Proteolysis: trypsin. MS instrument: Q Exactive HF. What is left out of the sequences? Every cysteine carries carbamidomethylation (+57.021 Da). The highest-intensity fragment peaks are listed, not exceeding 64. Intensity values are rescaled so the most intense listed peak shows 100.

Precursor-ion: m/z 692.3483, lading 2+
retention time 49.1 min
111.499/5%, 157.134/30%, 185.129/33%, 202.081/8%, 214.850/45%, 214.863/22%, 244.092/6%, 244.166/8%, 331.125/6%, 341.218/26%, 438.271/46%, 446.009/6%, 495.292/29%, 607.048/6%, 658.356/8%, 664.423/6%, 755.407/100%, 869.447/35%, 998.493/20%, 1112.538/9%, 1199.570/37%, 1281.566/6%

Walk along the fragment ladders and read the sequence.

A precursor at m/z 692.3483 with charge 2+ means a neutral mass of 1382.682 Da.

Reading the y ions from the C-terminus, with water plus a proton (19.018) as the start:
y2 244.166: +225.148 = a gap (could be K + P, in either order)
y3 341.218: +97.052 = P
y4 438.271: +97.053 = P
y5 495.292: +57.021 = G
y6 658.356: +163.064 = Y
y7 755.407: +97.051 = P
y8 869.447: +114.040 = N
y9 998.493: +129.046 = E
y10 1112.538: +114.045 = N
y11 1199.570: +87.032 = S
Last y -> MH+ (whole peptide): 184.12 = a gap (could be A + L/I, in either order)

From these steps alone: <184.12>SNENPYGPP<225.148>.

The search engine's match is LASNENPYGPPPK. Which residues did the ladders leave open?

The gap of 184.12 is LA, calculated 184.121.
The gap of 225.148 is PK, calculated 225.148.
The whole peptide comes to 1382.683 Da, against 1382.682 measured.

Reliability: 99%
Fragment matches:
  244.166 y2
  341.218 y3
  438.271 y4
  495.292 y5
  658.356 y6
  755.407 y7
  869.447 y8
  998.493 y9
  1112.538 y10
  1199.570 y11
  185.129 b2
  157.134 a2
  202.081 internal SN
  244.092 internal NE
  331.125 internal SNE